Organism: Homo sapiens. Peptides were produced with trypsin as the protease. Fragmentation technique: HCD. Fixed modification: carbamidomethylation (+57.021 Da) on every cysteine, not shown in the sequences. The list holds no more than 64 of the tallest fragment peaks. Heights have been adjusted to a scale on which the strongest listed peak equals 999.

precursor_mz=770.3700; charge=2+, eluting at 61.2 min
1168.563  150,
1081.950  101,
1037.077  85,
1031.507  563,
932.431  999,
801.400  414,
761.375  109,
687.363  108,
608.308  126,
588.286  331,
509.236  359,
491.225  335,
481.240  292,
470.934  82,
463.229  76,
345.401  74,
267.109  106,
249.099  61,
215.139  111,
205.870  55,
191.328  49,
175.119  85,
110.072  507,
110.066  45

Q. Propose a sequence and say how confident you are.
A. EIEHVMNVGNQNR [99%]

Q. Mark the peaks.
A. y1 = 175.119; y5 = 588.286; y6 = 687.363; y7 = 801.400; y8 = 932.431; y9 = 1031.507; y10 = 1168.563; b4 = 509.236; b5 = 608.308; b4-H2O = 491.225; a2 = 215.139; a4 = 481.240; precursor-H2O²⁺ = 761.375; int EH-H2O = 249.099; int EH = 267.109; imm. H = 110.072